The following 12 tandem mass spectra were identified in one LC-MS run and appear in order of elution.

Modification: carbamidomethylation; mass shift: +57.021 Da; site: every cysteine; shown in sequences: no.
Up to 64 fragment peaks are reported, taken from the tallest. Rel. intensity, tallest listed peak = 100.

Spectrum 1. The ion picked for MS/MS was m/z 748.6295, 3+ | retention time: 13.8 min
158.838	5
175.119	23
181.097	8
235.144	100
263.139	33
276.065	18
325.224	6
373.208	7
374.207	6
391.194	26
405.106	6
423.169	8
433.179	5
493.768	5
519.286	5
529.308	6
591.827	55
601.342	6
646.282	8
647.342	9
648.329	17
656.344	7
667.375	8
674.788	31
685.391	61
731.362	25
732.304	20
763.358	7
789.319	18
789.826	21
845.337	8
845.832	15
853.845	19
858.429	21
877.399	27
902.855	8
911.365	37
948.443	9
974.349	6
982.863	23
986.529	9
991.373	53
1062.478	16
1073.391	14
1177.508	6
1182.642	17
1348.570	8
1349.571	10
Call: VYCDENDGNDNANDEKTDR, probability 99%
Error: -0.1 ppm | Protein's organism: Nasonia vitripennis | Precursor neutral mass: 2242.867 Da
Assigned peaks: y1 +R 175.119, y3 +TD 391.194, y4 +K 519.286, y5 +E 648.329, y6 +D 763.358, y7 +N 877.399, y8 +A 948.443, y9 +N 1062.478, y10 +D 1177.508, y11²⁺ +N 646.282, y12 +G 1348.570, y12²⁺ 674.788, y13²⁺ +D 732.304, y14²⁺ +N 789.319, y15²⁺ +E 853.845, y16²⁺ +D 911.365, y17²⁺ +C 991.373, b2 +VY 263.139, b3 +C 423.169, y15-NH3²⁺ 845.337, y17-NH3²⁺ 982.863, a2 235.144, int CD 276.065, int CDE 405.106, y14²⁺+i 789.826, y15-NH3²⁺+i 845.832, y12+i 1349.571
Further peaks fit a co-eluting peptide: SVEPVKAEEKPER, 2+, precursor 749.40. Ions: y4 529.308, y7 858.429, y8 986.529, y10 1182.642

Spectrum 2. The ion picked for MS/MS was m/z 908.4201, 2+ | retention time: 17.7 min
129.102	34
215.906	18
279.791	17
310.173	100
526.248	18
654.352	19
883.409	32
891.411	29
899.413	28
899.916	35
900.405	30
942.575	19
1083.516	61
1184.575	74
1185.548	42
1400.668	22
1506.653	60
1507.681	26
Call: SGASNSQTSLNDKTDYK, probability 90%
Error: -1.4 ppm | Protein's organism: Nasonia vitripennis | Precursor neutral mass: 1814.826 Da
Assigned peaks: y2 +YK 310.173, y4 +TD 526.248, y7 +NDK 883.409, y9 +SL 1083.516, y10 +T 1184.575, b15 1506.653, y1-H2O 129.102, precursor-H2O²⁺ 899.413, precursor-NH3²⁺ 899.916

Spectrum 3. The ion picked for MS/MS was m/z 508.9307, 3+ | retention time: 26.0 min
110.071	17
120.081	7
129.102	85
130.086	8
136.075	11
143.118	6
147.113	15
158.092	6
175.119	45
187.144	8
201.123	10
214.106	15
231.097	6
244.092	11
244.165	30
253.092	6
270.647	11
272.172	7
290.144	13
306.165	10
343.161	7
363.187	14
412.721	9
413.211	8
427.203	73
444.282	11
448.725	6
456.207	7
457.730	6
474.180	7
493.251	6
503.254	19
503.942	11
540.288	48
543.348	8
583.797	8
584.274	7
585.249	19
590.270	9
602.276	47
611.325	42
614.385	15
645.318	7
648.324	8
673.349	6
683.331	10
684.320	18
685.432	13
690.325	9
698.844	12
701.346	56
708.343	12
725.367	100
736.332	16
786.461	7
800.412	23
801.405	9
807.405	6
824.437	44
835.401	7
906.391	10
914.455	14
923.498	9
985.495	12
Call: KTENEVVNALHDR, probability 99%
Error: +0.7 ppm | Protein's organism: Nasonia vitripennis | Precursor neutral mass: 1523.770 Da
Assigned peaks: y1 +R 175.119, y2 +D 290.144, y3 +H 427.203, y3²⁺ 214.106, y4 +L 540.288, y4²⁺ 270.647, y5 +A 611.325, y5²⁺ 306.165, y6 +N 725.367, y6²⁺ 363.187, y7 +V 824.437, y7²⁺ 412.721, y8 +V 923.498, y10²⁺ +NE 583.797, y11²⁺ +E 648.324, y12²⁺ +T 698.844, b5 602.276, b6 +V 701.346, b7 +V 800.412, b8 +N 914.455, b8²⁺ 457.730, b9 +A 985.495, b9²⁺ 493.251, y1-NH3 158.092, y6-NH3 708.343, y7-NH3 807.405, y12-NH3²⁺ 690.325, b4-NH3 456.207, b5-NH3 585.249, b6-H2O 683.331, b6-NH3 684.320, b8-H2O²⁺ 448.725, a6 673.349, precursor-NH3³⁺ 503.254, int TE 231.097, int EN 244.092, int HD 253.092, int NEV 343.161, int TENE 474.180, immonium H 110.071

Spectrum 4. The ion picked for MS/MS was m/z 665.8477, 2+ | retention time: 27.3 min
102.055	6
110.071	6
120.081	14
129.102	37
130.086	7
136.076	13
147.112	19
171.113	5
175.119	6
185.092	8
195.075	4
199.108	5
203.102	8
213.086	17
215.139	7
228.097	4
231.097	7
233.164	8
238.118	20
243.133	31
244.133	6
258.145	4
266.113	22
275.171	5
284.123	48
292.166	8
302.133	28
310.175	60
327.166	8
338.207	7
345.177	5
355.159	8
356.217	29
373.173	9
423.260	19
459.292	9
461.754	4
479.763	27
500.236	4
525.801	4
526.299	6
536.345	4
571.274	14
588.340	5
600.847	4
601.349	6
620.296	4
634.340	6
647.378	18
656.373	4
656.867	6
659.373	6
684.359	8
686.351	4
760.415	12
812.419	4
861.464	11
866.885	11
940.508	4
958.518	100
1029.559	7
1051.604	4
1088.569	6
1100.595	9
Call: ETAAPTTAEAIQK, probability 99%
Error: +2.4 ppm | Protein's organism: Nasonia vitripennis | Precursor neutral mass: 1329.681 Da
Assigned peaks: y1 +K 147.112, y2 +Q 275.171, y4 +AI 459.292, y5 +E 588.340, y6 +A 659.373, y7 +T 760.415, y8 +T 861.464, y9 +P 958.518, y9²⁺ 479.763, y10 +A 1029.559, y11 +A 1100.595, b2 +ET 231.097, b3 +A 302.133, b4 +A 373.173, b6 +PT 571.274, y1-H2O 129.102, y1-NH3 130.086, y2-NH3 258.145, y9-H2O 940.508, b2-H2O 213.086, b3-H2O 284.123, b4-H2O 355.159, a1 102.055, a2 203.102, a4 345.177, int PT-CO 171.113, int PT 199.108, int PTTAE 500.236

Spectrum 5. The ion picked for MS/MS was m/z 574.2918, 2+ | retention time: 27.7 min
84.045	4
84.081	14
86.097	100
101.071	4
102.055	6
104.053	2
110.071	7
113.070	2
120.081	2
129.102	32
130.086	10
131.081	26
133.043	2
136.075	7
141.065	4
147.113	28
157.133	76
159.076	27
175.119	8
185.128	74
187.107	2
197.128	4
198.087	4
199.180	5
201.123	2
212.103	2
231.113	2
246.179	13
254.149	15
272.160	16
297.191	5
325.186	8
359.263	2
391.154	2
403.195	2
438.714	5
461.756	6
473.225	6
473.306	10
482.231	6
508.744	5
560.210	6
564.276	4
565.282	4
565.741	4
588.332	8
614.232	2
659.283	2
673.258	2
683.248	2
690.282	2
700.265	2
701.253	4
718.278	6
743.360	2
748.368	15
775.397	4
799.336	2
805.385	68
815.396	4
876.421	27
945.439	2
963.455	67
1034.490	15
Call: LASAGCDNIVK, probability 99%
Error: -1.1 ppm | Protein's organism: Nasonia vitripennis | Precursor neutral mass: 1146.569 Da
Assigned peaks: y1 +K 147.113, y2 +V 246.179, y3 +I 359.263, y4 +N 473.306, y5 +D 588.332, y6 +C 748.368, y7 +G 805.385, y7²⁺ 403.195, y8 +A 876.421, y8²⁺ 438.714, y9 +S 963.455, y9²⁺ 482.231, y10 +A 1034.490, b2 +LA 185.128, b3 +S 272.160, y1-H2O 129.102, y1-NH3 130.086, y9-H2O 945.439, y9-H2O²⁺ 473.225, y10-H2O²⁺ 508.744, b3-H2O 254.149, b4-H2O 325.186, a2 157.133, precursor-H2O²⁺ 565.282, int AS-CO 131.081, int AS-H2O 141.065, int AS 159.076, immonium K-NH3 84.081, immonium L/I 86.097, immonium C(cam) 133.043

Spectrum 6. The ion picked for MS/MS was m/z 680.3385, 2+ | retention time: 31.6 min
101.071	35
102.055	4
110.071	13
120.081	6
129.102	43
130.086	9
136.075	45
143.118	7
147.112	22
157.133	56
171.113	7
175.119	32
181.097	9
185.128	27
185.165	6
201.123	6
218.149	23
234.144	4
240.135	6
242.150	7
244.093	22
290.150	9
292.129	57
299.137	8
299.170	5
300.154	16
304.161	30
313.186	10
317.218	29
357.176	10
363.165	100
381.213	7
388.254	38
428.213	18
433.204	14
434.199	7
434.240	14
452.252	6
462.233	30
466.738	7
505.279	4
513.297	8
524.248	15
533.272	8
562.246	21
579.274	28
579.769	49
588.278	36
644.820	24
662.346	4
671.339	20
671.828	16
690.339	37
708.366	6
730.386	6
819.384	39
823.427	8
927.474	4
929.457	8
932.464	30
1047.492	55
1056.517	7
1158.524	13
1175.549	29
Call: ALQDLEKEEER, probability 99%
Error: -3.9 ppm | Precursor neutral mass: 1358.662 Da
Assigned peaks: y1 +R 175.119, y2 +E 304.161, y3 +E 433.204, y4 +E 562.246, y5 +K 690.339, y6 +E 819.384, y7 +L 932.464, y7²⁺ 466.738, y8 +D 1047.492, y8²⁺ 524.248, y9 +Q 1175.549, y9²⁺ 588.278, y10²⁺ +L 644.820, b2 +AL 185.128, b3 +Q 313.186, b4 +D 428.213, b8 927.474, b9 +E 1056.517, y9-NH3 1158.524, y9-H2O²⁺ 579.274, y9-NH3²⁺ 579.769, a2 157.133, precursor-H2O²⁺ 671.339, precursor-NH3²⁺ 671.828, int LQ 242.150, int QD 244.093, int LQD 357.176, immonium Q 101.071, immonium E 102.055

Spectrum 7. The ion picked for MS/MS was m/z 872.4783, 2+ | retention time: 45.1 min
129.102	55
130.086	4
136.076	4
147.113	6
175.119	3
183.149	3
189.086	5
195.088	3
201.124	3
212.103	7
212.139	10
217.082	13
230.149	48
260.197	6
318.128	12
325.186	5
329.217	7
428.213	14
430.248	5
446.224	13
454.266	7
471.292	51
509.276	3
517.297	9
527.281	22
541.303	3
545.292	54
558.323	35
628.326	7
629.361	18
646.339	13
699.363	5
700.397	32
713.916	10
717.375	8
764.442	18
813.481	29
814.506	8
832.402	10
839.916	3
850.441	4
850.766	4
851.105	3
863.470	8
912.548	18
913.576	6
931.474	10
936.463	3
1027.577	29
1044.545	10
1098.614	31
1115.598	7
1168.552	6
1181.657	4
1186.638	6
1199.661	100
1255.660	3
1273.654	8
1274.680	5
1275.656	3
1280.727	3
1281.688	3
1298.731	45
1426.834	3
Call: SETKVTADVIAASPNLK, probability 99%
Error: +0.4 ppm | Protein's organism: Nasonia vitripennis | Precursor neutral mass: 1742.942 Da
Assigned peaks: y1 +K 147.113, y2 +L 260.197, y4 +PN 471.292, y5 +S 558.323, y6 +A 629.361, y7 +A 700.397, y8 +I 813.481, y9 +V 912.548, y10 +D 1027.577, y11 +A 1098.614, y12 +T 1199.661, y13 +V 1298.731, y14 +K 1426.834, y14²⁺ 713.916, y15²⁺ +T 764.442, b2 +SE 217.082, b3 +T 318.128, b4 +K 446.224, b5 +V 545.292, b6 +T 646.339, b7 +A 717.375, b8 +D 832.402, b9 +V 931.474, b10 +I 1044.545, b11 +A 1115.598, b12 +A 1186.638, b13 +S 1273.654, y1-H2O 129.102, y1-NH3 130.086, y4-NH3 454.266, y5-NH3 541.303, y12-H2O 1181.657, y13-H2O 1280.727, b4-H2O 428.213, b5-H2O 527.281, b6-H2O 628.326, b7-H2O 699.363, b13-H2O 1255.660, a2 189.086, a5 517.297, precursor-H2O²⁺ 863.470, int VT 201.124, int PN 212.103, int TK-H2O 212.139, int TK 230.149, int PNL 325.186, int TKV 329.217

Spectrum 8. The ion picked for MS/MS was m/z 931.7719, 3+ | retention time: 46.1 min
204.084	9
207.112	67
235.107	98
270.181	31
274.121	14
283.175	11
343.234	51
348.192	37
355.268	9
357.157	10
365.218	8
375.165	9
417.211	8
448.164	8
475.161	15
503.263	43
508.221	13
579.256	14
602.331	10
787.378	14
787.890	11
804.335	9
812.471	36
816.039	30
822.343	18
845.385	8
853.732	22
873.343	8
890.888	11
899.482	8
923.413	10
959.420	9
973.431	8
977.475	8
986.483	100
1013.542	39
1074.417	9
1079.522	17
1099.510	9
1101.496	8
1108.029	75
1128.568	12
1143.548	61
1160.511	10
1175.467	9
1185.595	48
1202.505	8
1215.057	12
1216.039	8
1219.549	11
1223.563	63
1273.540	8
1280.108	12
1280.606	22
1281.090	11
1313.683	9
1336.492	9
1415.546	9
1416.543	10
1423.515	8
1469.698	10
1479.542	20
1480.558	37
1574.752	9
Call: SFICAGGEPGKDTCKGDGGSPLVCPVK, probability 99%
Error: +0.2 ppm | Protein's organism: Nasonia vitripennis | Precursor neutral mass: 2792.294 Da
Assigned peaks: y3 +PVK 343.234, y4 +C 503.263, y5 +V 602.331, y7 +PL 812.471, y10 +GGS 1013.542, y11 +D 1128.568, y12 +G 1185.595, y13 +K 1313.683, y15 +TC 1574.752, y15²⁺ 787.890, y19²⁺ 986.483, y21²⁺ +GE 1079.522, y22²⁺ +G 1108.029, y23²⁺ +A 1143.548, y24²⁺ +C 1223.563, y24³⁺ 816.039, y25²⁺ +I 1280.108, y25³⁺ 853.732, b2 +SF 235.107, b3 +I 348.192, b4 +C 508.221, b5 +A 579.256, b8 +GGE 822.343, b12 1219.549, b17²⁺ 890.888, y19-H2O²⁺ 977.475, y22-NH3²⁺ 1099.510, y24-NH3²⁺ 1215.057, b8-H2O 804.335, b12-NH3 1202.505, a2 207.112, int IC 274.121, int PGK 283.175, int VCP 357.157, y25²⁺+i 1280.606
Further peaks fit a co-eluting peptide: VGLIGSCTNSSYEDM[Oxidation]GR, 2+, precursor 931.41. Ions: b3 270.181, y7 873.343, y9 1074.417, y10 1175.467, y13 1479.542

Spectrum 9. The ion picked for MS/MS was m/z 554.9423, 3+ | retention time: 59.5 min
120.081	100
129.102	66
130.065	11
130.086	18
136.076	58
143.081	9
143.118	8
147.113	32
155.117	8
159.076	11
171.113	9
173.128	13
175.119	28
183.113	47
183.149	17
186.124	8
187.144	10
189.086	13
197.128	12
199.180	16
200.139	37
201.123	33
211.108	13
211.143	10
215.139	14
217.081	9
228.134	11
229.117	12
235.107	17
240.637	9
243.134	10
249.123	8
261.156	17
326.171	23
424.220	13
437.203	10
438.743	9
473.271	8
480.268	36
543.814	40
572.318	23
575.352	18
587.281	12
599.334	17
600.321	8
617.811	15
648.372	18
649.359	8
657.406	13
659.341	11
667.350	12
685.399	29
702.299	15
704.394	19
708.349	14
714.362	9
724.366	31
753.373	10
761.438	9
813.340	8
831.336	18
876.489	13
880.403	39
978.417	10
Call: SNRLTLFEDYYNK, probability 99%
Error: +0.1 ppm | Precursor neutral mass: 1661.805 Da
Assigned peaks: y1 +K 147.113, y2 +N 261.156, y3 +Y 424.220, y4 +Y 587.281, y5 +D 702.299, y7 +FE 978.417, b5 572.318, b6 +L 685.399, y1-H2O 129.102, y1-NH3 130.086, y6-H2O 813.340, a6 657.406, immonium F 120.081, immonium Y 136.076

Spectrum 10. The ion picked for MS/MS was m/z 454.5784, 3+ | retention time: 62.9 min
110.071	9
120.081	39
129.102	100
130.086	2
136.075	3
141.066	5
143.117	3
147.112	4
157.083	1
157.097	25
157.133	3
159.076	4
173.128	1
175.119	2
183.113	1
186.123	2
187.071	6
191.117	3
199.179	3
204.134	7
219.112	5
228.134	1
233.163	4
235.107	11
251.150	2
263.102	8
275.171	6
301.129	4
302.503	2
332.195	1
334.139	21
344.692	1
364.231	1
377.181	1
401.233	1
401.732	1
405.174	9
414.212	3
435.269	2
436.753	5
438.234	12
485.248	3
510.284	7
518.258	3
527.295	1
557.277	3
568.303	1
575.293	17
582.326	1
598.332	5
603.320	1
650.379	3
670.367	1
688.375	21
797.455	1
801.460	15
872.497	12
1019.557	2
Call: GVADFAIIHYAGK, probability 99%
Error: -0.4 ppm | Precursor neutral mass: 1360.713 Da
Assigned peaks: y1 +K 147.112, y2 +G 204.134, y3 +A 275.171, y4 +Y 438.234, y5 +H 575.293, y6 +I 688.375, y6²⁺ 344.692, y7 +I 801.460, y7²⁺ 401.233, y8 +A 872.497, y8²⁺ 436.753, y9 +F 1019.557, y9²⁺ 510.284, y11²⁺ +AD 603.320, b2 +GV 157.097, b3 +A 228.134, y1-NH3 130.086, y2-H2O 186.123, a2 129.102, int AD-CO 159.076, int AD 187.071, int FA-CO 191.117, int FA 219.112, int YA 235.107, int IH 251.150, int DF 263.102, int HY 301.129, int FAI 332.195, int ADF 334.139, int IIH 364.231, int ADFA 405.174, int IHY 414.212, int AIIH 435.269, int IHYA 485.248, int IIHY 527.295, immonium H 110.071, immonium F 120.081, immonium Y 136.075, y7²⁺+i 401.732

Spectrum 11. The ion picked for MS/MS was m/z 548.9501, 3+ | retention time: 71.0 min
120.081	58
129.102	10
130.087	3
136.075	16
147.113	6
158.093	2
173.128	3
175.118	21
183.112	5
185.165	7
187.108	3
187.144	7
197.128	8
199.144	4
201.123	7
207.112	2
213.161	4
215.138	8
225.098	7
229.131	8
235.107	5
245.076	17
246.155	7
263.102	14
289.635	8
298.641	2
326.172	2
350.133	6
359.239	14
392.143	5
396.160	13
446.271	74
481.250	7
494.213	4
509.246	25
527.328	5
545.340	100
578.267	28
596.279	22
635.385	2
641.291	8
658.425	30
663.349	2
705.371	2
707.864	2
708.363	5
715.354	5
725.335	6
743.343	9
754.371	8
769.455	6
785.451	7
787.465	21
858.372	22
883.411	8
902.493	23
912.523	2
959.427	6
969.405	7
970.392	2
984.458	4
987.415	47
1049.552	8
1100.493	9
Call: HSGNLSFDEIVSIAR, probability 99%
Error: +1.1 ppm | Protein's organism: Nasonia vitripennis | Precursor neutral mass: 1643.828 Da
Assigned peaks: y1 +R 175.118, y2 +A 246.155, y3 +I 359.239, y4 +S 446.271, y5 +V 545.340, y6 +I 658.425, y7 +E 787.465, y8 +D 902.493, y9 +F 1049.552, b2 +HS 225.098, b4 +GN 396.160, b5 +L 509.246, b6 +S 596.279, b6²⁺ 298.641, b7 +F 743.343, b8 +D 858.372, b9 +E 987.415, b9²⁺ 494.213, b10 +I 1100.493, y1-NH3 158.093, y2-NH3 229.131, y5-H2O 527.328, y7-H2O 769.455, b6-H2O 578.267, b6-H2O²⁺ 289.635, b7-H2O 725.335, b9-H2O 969.405, b9-NH3 970.392, a5 481.250, a7 715.354, int LS-CO 173.128, int LS-H2O 183.112, int IV-CO 185.165, int VS 187.108, int LS 201.123, int SF-CO 207.112, int IV 213.161, int SF 235.107, int DE 245.076, int FD 263.102, int SFD 350.133, int FDE 392.143, immonium F 120.081

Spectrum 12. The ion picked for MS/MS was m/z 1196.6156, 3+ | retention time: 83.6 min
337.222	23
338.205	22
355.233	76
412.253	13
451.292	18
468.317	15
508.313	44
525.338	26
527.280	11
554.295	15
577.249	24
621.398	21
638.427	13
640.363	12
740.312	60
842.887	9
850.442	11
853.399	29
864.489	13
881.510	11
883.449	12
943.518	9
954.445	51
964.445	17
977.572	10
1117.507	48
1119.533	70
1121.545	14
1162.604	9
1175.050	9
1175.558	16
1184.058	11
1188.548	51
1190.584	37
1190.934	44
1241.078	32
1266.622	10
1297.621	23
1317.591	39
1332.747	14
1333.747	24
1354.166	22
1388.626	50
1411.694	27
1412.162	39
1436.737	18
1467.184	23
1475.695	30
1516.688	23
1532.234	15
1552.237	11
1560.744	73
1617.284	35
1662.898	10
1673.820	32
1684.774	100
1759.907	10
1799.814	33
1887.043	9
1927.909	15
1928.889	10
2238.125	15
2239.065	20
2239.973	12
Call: QILLGIQDLLNEPNVKDPAQAEAYTIYCQNR, probability 99%
Error: +4.5 ppm | Precursor neutral mass: 3586.825 Da
Assigned peaks: y4 577.249, y5 +Y 740.312, y6 +I 853.399, y7 +T 954.445, y8 +Y 1117.507, y9 +A 1188.548, y10 +E 1317.591, y11 +A 1388.626, y12 +Q 1516.688, y14 +PA 1684.774, y14²⁺ 842.887, y15 +D 1799.814, y16 +K 1927.909, y16²⁺ 964.445, y19²⁺ +PNV 1119.533, y20²⁺ +E 1184.058, y21²⁺ +N 1241.078, y22²⁺ +L 1297.621, y23²⁺ +L 1354.166, y24²⁺ +D 1411.694, y25²⁺ +Q 1475.695, y26²⁺ +I 1532.234, y27²⁺ +G 1560.744, y28²⁺ +L 1617.284, y29²⁺ +L 1673.820, b3 +QIL 355.233, b4 +L 468.317, b5 +G 525.338, b6 +I 638.427, b8 +QD 881.510, y20-H2O²⁺ 1175.050, y20-NH3²⁺ 1175.558, y25-NH3²⁺ 1467.184, y27-NH3²⁺ 1552.237, b3-H2O 337.222, b3-NH3 338.205, b4-NH3 451.292, b5-NH3 508.313, b6-NH3 621.398, b8-NH3 864.489, b9-NH3 977.572, b12-H2O 1332.747, b12-NH3 1333.747, b17-NH3 1887.043, b17-H2O²⁺ 943.518, precursor-NH3³⁺ 1190.934, int LGIQ 412.253, int PNVKD 554.295

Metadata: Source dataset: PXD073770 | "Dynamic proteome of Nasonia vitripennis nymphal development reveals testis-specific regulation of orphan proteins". The origin of the sample is Nasonia vitripennis. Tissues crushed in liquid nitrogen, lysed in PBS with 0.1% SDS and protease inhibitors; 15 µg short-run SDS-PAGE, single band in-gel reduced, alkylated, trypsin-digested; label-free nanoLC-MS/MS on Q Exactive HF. The peptides come from proteins digested with trypsin. Data were collected on Q Exactive HF.